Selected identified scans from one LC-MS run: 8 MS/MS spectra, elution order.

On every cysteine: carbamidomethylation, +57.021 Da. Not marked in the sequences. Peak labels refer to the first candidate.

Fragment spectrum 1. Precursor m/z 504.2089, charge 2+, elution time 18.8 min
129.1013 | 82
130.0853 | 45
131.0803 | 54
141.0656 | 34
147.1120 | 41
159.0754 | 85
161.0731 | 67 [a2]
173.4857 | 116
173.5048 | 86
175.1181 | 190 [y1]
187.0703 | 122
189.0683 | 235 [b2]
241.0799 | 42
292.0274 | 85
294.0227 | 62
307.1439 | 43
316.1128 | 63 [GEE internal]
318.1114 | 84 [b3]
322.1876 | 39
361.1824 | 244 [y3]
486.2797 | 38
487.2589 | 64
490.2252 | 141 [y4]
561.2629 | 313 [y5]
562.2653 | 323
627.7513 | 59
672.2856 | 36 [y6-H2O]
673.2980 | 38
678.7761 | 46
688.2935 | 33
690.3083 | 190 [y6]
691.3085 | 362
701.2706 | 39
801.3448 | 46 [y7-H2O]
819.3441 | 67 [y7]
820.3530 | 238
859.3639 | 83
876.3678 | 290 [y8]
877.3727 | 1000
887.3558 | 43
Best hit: MGEEAEGER
Probability: 99%
Not ruled out: n/a
Intensity explained: 37%; Cleavages seen: 7 of 8

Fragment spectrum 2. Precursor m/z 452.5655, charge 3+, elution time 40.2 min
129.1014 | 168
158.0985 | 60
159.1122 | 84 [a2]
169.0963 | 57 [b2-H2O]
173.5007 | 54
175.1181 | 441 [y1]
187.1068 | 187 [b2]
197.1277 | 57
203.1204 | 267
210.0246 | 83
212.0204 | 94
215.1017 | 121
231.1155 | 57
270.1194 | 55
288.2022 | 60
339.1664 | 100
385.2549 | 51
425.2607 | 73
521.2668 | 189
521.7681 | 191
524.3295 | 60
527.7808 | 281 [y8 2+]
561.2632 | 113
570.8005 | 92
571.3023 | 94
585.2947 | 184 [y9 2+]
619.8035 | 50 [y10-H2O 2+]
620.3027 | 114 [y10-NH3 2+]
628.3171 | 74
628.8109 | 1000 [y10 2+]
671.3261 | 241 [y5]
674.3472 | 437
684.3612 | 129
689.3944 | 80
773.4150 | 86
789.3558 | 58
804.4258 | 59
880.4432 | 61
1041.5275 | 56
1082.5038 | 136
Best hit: VSDNLRPFHDR
Probability: 99%
Not ruled out: n/a
Intensity explained: 45%; Cleavages seen: 5 of 10; Protein match: Dedicator of cytokinesis protein 2 (Dock2, Q8C3J5); Protein positions: 1590-1600
Probable co-eluting peptide: VDVGGDKCVHLR (3+), giving b2 215.10, y2 288.20, y3 425.26, y4 524.33, y5 684.36, y9 1041.53

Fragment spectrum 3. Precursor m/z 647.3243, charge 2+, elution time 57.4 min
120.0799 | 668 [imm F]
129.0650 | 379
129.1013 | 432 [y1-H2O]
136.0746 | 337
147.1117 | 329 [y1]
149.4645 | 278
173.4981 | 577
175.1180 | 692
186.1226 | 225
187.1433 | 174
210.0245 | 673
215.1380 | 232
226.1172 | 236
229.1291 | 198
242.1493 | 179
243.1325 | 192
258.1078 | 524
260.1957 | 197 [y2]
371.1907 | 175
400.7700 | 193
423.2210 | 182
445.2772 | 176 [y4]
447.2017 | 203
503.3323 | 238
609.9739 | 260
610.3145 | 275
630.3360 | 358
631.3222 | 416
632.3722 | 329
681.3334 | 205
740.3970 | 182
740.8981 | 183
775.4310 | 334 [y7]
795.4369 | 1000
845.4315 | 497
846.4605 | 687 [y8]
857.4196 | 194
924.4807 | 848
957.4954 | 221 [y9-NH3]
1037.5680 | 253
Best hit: DGFQATTQGQLK
Probability: 90%
Not ruled out: n/a
Intensity explained: 22%; Cleavages seen: 5 of 11; Protein match: Dedicator of cytokinesis protein 1 (Dock1, Q8BUR4); Protein positions: 1262-1273
Probable co-eluting peptide: GAELEYESLKR (2+), giving b2 129.07, y1 175.12, b3 258.11, b4 371.19, y5 632.37, y6 795.44, y7 924.48

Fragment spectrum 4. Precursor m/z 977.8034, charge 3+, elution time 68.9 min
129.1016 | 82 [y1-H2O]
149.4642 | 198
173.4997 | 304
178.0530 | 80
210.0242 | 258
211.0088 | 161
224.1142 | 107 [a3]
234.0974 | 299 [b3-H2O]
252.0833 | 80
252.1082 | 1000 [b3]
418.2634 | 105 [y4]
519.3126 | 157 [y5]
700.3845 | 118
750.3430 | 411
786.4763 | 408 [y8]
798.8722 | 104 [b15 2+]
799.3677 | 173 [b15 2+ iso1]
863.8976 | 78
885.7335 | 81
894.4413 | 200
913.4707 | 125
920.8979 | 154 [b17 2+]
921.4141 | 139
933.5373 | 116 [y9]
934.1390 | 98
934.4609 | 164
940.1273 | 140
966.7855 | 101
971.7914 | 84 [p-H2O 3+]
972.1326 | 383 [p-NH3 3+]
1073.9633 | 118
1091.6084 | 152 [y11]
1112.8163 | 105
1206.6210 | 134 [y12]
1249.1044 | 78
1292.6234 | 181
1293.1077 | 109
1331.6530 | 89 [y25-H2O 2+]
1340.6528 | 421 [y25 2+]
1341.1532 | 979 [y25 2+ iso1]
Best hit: GGHPSSSETKEEQNKEDGTFPGLTGTLK
Probability: 90%
Not ruled out: n/a
Intensity explained: 60%; Cleavages seen: 8 of 27; Protein match: Caspase-1 (Casp1, P29452); Protein positions: 106-133

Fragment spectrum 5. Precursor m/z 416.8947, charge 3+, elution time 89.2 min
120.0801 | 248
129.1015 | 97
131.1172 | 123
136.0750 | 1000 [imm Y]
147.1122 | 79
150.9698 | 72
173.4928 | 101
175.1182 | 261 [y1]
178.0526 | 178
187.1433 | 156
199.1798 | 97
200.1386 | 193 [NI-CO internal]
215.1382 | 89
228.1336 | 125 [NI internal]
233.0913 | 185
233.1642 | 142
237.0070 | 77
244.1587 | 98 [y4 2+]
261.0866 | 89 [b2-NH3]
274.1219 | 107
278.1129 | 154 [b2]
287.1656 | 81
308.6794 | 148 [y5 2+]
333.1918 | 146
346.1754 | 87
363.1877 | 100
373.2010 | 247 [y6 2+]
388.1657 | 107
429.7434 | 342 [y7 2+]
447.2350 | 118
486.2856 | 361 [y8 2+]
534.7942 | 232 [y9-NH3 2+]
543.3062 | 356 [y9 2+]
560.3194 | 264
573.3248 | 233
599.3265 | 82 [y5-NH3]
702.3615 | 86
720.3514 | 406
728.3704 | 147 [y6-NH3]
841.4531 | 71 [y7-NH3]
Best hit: YNILEEVGRR
Probability: 99%
Not ruled out: n/a
Intensity explained: 54%; Cleavages seen: 7 of 9; Protein match: Nitric oxide synthase, inducible (Nos2, P29477); Protein positions: 383-392

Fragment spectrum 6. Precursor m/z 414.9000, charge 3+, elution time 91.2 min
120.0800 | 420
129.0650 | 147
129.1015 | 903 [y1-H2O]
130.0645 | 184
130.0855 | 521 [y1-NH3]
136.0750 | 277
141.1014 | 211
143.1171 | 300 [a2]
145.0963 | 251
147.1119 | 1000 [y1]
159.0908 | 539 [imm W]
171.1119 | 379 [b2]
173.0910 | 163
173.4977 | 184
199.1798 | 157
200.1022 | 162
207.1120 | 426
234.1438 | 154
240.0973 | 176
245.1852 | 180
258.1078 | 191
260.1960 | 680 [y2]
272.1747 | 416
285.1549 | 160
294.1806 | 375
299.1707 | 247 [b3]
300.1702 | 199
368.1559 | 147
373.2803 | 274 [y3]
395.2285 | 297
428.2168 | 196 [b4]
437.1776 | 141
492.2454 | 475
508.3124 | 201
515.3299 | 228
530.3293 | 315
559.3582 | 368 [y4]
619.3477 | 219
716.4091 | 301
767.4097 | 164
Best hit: VAQEQQWILK
Probability: 99%
Not ruled out: n/a
Intensity explained: 44%; Cleavages seen: 7 of 9; Protein match: Guanylate-binding protein 5 (Gbp5, Q8CFB4); Protein positions: 537-546

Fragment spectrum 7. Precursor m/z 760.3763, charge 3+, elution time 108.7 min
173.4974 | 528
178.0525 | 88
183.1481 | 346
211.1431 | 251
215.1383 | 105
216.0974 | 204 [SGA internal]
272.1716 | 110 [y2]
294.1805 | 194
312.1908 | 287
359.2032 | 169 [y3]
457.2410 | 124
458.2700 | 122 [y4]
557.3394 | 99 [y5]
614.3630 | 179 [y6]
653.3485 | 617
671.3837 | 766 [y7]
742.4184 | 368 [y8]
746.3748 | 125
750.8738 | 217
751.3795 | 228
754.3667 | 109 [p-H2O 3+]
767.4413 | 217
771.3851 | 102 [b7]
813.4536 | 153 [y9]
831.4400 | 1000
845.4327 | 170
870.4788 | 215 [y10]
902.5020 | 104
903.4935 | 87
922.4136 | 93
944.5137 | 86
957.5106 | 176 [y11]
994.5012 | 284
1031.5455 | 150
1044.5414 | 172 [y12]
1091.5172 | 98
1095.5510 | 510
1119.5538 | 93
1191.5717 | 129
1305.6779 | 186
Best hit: VEDNTLVSYDVSSGAAGGVVSPR
Probability: 99%
Not ruled out: n/a
Intensity explained: 32%; Cleavages seen: 12 of 22; Protein match: StAR-related lipid transfer protein 3 (Stard3, Q61542); Protein positions: 324-346

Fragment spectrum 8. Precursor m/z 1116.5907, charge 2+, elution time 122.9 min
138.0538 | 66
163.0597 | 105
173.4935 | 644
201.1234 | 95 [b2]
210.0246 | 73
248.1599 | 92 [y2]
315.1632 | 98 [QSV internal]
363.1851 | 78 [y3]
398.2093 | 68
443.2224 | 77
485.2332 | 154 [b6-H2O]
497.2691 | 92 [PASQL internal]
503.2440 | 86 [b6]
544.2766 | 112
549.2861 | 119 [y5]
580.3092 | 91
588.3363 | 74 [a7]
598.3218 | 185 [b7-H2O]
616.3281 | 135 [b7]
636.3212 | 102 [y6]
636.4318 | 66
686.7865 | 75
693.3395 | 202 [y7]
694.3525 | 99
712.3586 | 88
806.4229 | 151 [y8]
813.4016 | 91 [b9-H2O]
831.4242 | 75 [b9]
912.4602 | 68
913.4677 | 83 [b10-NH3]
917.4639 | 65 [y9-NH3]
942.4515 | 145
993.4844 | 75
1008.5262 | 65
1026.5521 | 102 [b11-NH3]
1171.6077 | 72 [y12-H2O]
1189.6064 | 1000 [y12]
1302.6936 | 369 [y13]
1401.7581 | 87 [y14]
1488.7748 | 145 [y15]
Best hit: TVTSGGIQSVLPASQLGSSVDTK
Probability: 99%
Not ruled out: n/a
Intensity explained: 66%; Cleavages seen: 13 of 22; Protein match: Rab11 family-interacting protein 5 (Rab11fip5, Q8R361); Protein positions: 553-575

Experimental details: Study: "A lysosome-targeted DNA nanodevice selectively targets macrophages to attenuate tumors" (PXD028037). The analysed material came from Mus musculus. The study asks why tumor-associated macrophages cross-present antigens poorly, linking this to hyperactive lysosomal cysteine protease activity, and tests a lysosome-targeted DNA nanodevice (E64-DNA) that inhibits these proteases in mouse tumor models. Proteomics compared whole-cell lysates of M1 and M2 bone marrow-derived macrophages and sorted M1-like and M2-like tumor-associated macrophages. Digested with trypsin. Mass spectrometer: Orbitrap Fusion Lumos. Fragmentation method: HCD.